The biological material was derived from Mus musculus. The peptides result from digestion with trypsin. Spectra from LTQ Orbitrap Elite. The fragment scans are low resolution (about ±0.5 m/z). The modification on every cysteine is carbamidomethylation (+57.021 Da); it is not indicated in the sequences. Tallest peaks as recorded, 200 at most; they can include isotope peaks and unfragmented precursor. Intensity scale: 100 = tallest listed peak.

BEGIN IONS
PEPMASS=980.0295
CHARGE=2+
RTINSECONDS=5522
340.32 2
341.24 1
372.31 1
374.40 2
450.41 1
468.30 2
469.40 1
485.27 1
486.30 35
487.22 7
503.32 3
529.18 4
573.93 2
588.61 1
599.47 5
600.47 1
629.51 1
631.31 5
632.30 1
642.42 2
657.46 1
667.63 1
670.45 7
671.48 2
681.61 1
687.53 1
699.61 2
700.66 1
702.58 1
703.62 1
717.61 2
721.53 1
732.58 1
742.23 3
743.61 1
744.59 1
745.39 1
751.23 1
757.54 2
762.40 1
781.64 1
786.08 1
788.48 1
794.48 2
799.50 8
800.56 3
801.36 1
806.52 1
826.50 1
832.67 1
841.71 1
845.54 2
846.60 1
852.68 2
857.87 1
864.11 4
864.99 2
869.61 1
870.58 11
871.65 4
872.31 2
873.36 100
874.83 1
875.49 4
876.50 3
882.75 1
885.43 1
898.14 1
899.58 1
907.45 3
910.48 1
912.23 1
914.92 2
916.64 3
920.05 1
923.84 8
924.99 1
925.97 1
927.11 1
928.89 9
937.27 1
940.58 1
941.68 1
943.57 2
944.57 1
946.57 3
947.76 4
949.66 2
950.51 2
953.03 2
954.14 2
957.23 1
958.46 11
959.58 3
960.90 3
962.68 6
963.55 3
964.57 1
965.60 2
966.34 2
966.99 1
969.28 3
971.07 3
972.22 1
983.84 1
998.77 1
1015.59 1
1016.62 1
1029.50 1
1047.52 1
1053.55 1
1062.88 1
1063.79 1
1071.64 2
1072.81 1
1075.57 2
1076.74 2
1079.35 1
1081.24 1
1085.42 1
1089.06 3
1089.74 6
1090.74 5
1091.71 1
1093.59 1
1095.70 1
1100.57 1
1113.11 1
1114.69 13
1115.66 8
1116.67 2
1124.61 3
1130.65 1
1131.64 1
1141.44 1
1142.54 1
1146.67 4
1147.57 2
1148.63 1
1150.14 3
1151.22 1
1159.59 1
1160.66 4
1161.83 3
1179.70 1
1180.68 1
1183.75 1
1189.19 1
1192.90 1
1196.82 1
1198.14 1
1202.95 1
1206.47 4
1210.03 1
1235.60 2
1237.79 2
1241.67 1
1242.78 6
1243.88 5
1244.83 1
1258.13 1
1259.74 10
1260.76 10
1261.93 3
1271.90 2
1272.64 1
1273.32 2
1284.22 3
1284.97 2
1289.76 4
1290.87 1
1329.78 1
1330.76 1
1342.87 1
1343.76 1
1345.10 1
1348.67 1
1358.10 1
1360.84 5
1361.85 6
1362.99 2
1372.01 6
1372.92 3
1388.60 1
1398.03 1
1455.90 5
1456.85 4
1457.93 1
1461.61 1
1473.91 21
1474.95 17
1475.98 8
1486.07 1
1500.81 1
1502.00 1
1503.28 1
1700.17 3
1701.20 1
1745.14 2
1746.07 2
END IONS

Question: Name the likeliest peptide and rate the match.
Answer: ITPFEEKMIAEAIPELK
Confidence in the match: 99%

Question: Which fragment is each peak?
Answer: y4+ = 486.30, y5+ +I = 599.47, y6+ +A = 670.45, y7+ +E = 799.50, y8+ +A = 870.58, y10+ +MI = 1114.69, y11+ +K = 1242.78, y15+ = 1745.14, y15++ = 873.36, y16++ +T = 923.84, b7+ = 845.54, b9+ +MI = 1089.74, b10+ +A = 1160.66, b11+ +E = 1289.76, b12+ +A = 1360.84, b13+ +I = 1473.91, y4-H2O+ = 468.30, b8-H2O+ = 958.46, b9-H2O+ = 1071.64, b13-H2O+ = 1455.90, precursor-H2O++ = 971.07, y4-H2O+ 13C = 469.40, y4+ 13C = 487.22, y5+ 13C = 600.47, y6+ 13C = 671.48, y7+ 13C = 800.56, b7+ 13C = 846.60, y8+ 13C = 871.65, b9-H2O+ 13C = 1072.81, b9+ 13C = 1090.74, y10+ 13C = 1115.66, b10+ 13C = 1161.83, y11+ 13C = 1243.88, b11+ 13C = 1290.87, b13+ 13C = 1474.95, y15+ 13C = 1746.07